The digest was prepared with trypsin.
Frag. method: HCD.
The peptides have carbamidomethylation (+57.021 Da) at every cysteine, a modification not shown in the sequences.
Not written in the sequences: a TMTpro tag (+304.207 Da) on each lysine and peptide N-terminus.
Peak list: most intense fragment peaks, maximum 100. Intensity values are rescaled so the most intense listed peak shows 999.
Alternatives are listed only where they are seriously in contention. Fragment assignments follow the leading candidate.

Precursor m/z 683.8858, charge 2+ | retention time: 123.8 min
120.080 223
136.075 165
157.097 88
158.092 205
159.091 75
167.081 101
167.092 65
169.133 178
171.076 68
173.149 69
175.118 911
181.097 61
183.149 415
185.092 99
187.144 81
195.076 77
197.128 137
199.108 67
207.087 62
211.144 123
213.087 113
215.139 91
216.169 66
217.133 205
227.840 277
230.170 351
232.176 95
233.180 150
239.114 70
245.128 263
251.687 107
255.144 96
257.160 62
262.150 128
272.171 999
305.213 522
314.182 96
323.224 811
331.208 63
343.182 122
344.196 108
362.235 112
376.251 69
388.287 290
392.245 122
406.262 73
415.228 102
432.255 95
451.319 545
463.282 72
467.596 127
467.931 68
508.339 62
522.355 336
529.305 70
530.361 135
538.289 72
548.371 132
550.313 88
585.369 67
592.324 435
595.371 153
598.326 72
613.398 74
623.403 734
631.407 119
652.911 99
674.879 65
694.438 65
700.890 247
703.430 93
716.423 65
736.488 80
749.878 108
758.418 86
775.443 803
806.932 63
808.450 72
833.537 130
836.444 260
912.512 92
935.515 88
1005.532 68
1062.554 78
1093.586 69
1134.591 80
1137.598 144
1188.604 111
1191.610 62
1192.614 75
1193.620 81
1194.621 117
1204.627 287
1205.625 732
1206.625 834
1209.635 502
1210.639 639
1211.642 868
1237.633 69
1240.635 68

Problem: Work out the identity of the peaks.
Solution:
| m/z | ion |
|---|---|
| 175.118 | y1 +R |
| 331.208 | y3 +GV |
| 432.255 | y4 +T |
| 775.443 | y7 +PFV |
| 1005.532 | y9 +TE |
| 362.235 | b1 +G |
| 463.282 | b2 +T |
| 592.324 | b3 +E |
| 836.444 | b5 +PF |
| 935.515 | b6 +V |
| 1093.586 | b8 +TG |
| 158.092 | y1-17 |
| 257.160 | y2-17 |
| 314.182 | y3-17 |
| 415.228 | y4-17 |
| 758.418 | y7-17 |
| 808.450 | a5 |
| 674.879 | prec-18(2+) |
| 120.080 | imm F |
| 305.213 | intact tag |

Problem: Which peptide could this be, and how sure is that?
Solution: GTEPFVTGVR
Probability: 0.99
Other possibilities: nothing close

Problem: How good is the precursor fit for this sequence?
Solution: The theoretical value, m/z 683.8861, yields a relative error of -0.5 ppm.

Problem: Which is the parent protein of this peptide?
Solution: Protein transport protein Sec24C (SEC24C, P53992), residues 341 to 350.

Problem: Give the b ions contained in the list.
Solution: b1, b2, b3, b5, b6 and b8.

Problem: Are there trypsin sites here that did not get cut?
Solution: It has none.